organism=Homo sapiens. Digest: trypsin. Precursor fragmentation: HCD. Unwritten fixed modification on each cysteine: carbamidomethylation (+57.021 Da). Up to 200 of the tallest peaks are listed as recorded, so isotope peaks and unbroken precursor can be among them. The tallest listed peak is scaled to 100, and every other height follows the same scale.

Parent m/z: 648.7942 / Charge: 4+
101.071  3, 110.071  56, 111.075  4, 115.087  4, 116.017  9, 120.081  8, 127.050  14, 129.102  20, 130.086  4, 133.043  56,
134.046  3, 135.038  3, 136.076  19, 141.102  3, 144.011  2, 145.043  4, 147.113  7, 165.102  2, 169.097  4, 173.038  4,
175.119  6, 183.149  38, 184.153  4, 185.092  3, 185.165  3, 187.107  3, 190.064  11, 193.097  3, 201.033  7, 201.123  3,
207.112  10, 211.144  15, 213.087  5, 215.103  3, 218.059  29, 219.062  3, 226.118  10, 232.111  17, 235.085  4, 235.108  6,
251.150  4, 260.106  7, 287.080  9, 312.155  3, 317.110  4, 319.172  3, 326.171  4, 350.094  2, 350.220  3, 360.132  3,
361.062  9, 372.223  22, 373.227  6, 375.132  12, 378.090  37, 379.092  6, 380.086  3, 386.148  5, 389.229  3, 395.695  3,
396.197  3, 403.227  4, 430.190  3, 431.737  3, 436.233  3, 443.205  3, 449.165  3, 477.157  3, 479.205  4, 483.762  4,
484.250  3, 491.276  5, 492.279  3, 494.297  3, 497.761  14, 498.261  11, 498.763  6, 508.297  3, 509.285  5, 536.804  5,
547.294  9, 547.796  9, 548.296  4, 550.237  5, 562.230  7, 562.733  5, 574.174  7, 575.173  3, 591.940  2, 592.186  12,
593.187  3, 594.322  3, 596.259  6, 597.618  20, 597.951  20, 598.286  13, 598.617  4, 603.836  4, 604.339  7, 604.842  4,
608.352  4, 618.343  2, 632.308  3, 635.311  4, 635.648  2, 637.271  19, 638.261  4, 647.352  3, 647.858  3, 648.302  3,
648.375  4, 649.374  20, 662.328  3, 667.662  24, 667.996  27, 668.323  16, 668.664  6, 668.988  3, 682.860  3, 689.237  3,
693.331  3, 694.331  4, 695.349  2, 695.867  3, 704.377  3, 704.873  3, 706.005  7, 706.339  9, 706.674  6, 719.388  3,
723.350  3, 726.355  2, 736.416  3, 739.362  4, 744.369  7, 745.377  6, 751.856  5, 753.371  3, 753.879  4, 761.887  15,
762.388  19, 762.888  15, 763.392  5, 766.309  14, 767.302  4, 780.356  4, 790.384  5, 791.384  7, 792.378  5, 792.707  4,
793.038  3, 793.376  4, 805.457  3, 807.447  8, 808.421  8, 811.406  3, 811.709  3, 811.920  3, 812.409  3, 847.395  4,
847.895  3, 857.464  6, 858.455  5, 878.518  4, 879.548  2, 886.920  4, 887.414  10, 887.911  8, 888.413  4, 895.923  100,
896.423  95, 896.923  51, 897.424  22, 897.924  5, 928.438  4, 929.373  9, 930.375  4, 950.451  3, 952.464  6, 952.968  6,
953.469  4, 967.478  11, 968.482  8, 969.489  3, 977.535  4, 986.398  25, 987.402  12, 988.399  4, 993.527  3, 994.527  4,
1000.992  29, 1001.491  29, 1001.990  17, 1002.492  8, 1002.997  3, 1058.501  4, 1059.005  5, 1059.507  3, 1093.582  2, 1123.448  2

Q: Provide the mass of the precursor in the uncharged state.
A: 2591.148 Da, where the mass equals 4 times (m/z − 1.00728).

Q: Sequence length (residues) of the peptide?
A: The peptide has 23 residues.

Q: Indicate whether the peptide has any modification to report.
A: No modifications to list.

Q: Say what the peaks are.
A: y1+ +R (175.12) | y3+ +SG (319.17) | y4+ +C (479.21) | y5+ +A (550.24) | y6+ +S (637.27) | y7+ +E (766.31) | y8+ +Y (929.37) | y9+ +G (986.40) | y10+ +H (1123.45) | y10++ (562.23) | y15++ (847.40) | y16++ +P (895.92) | y16+++ (597.62) | y17++ +L (952.46) | y17+++ (635.31) | y18++ +P (1000.99) | y18+++ (667.66) | y19++ +D (1058.50) | y19+++ (706.01) | y21+++ +CV (792.38) | b2+ +CG (218.06) | b3+ +C (378.09) | b4+ +V (477.16) | b5+ +D (592.19) | b6+ +P (689.24) | y16-H2O++ (886.92) | y16-NH3++ (887.41) | b5-H2O+ (574.17) | b13-H2O++ (726.36) | a1+ (133.04) | a2+ (190.06) | a3+ (350.09) | a4+ (449.17) | int(PL-CO) (183.15) | int(DP-CO) (185.09) | int(VD-CO) (187.11) | int(PL) (211.14) | int(DP) (213.09) | int(VD) (215.10) | int(CV-CO) (232.11) | int(CV) (260.11) | int(VDP) (312.16) | int(DPL) (326.17) | int(CVD) (375.13) | imm(H) (110.07) | imm(F) (120.08) | imm(Y) (136.08) | imm(H) M+1 (111.08) | a1+ M+1 (134.05) | int(PL-CO) M+1 (184.15) | b2+ M+1 (219.06) | b3+ M+1 (379.09) | y10++ M+1 (562.73) | b5-H2O+ M+1 (575.17) | b5+ M+1 (593.19) | y16+++ M+1 (597.95) | y16+++ M+2 (598.29) | y16+++ M+3 (598.62) | y17+++ M+1 (635.65) | y18+++ M+1 (668.00) | y19+++ M+1 (706.34) | y19+++ M+2 (706.67) | y21+++ M+1 (792.71) | y21+++ M+2 (793.04) | y21+++ M+3 (793.38) | y15++ M+1 (847.90) | y16-NH3++ M+1 (887.91) | y16-NH3++ M+2 (888.41) | y16++ M+1 (896.42) | y16++ M+2 (896.92) | y16++ M+3 (897.42) | y8+ M+1 (930.38) | y17++ M+1 (952.97) | y17++ M+2 (953.47) | y9+ M+1 (987.40) | y9+ M+2 (988.40) | y18++ M+1 (1001.49) | y18++ M+2 (1001.99) | y18++ M+3 (1002.49) | y19++ M+1 (1059.01) | y19++ M+2 (1059.51)

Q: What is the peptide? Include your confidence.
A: CGCVDPLPGRLPFHGYESACSGR (secure, 99%)
Probably mixed in: KLQCVDLHVISNDVCAQVHPQK (4+), giving y1+ (147.11) | y3+ (372.22) | y4+ (509.29) | y5+ (608.35) | b6+ (744.37) | y7+ (807.45) | y8+ (967.48) | b9+ (1093.58)